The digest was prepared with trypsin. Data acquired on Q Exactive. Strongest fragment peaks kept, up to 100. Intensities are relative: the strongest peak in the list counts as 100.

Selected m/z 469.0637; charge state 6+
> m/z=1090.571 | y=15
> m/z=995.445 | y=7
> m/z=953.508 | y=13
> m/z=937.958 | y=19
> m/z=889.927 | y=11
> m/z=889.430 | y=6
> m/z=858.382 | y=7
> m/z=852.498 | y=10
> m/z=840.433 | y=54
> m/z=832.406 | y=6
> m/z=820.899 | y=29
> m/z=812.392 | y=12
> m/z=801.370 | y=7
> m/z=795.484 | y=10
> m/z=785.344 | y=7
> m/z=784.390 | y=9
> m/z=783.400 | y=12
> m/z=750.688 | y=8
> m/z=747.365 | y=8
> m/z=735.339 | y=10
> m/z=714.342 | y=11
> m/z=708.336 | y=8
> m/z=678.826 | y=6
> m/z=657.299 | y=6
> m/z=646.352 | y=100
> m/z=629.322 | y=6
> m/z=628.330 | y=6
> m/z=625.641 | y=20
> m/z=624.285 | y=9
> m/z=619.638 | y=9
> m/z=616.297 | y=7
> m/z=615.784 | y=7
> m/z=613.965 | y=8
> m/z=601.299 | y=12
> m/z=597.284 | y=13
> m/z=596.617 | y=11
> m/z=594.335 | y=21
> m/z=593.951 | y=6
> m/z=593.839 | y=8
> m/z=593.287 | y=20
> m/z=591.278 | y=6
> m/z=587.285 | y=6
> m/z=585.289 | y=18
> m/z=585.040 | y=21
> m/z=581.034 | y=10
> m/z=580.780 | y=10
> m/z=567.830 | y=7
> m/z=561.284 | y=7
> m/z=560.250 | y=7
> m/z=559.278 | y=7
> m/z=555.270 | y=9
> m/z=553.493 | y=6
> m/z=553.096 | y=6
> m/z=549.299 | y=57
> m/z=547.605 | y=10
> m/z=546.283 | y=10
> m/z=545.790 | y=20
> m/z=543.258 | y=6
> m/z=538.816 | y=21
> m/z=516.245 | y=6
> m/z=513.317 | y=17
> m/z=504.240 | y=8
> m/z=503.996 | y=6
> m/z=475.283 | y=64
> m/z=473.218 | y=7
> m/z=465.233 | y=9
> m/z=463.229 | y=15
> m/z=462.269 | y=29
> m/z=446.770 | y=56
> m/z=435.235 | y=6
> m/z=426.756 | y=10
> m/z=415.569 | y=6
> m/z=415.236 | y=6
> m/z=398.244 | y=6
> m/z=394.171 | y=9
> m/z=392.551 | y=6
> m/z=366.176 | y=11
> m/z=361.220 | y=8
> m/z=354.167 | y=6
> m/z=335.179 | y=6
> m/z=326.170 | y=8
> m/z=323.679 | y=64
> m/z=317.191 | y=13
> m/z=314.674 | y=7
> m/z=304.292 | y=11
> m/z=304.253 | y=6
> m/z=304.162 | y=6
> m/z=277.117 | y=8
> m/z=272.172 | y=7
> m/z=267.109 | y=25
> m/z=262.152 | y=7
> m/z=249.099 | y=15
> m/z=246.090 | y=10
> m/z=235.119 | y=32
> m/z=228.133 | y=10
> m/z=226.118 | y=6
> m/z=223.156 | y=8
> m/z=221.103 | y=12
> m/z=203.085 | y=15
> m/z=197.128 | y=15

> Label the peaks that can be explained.
262.152 -> y2 +SR, 361.220 -> y3 +V, 462.269 -> y4 +T, 549.299 -> y5 +S, 646.352 -> y6 +P, 323.679 -> y6++, 783.400 -> y7 +H, 840.433 -> y8 +G, 953.508 -> y9 +I, 1090.571 -> y10 +H, 545.790 -> y10++, 820.899 -> y16++, 547.605 -> y16+++, 889.430 -> y17++ +H, 593.287 -> y17+++, 937.958 -> y18++ +P, 625.641 -> y18+++, 714.342 -> y20+++ +EH, 747.365 -> y21+++ +V, 228.133 -> b3 +GVA, 473.218 -> b5 +MN, 585.289 -> b11++, 629.322 -> y6-NH3, 314.674 -> y6-H2O++, 601.299 -> y11-NH3++, 812.392 -> y16-NH3++, 197.128 -> int PV, 203.085 -> int AM, 235.119 -> int HP, 246.090 -> int MN, 249.099 -> int EH-H2O, 267.109 -> int EH, 326.170 -> int PVE, 366.176 -> int VEH, 463.229 -> int PVEH, 889.927 -> y17++ isotope

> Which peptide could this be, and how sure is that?
GVAMNPVEHPHGGGNHQHIGHPSTVSR
How sure: 0.99

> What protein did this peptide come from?
Ribosomal protein RPL8 (TGGT1_204020, A0A125YV56), residues 201 to 227.

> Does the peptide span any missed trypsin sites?
Missed sites: 0.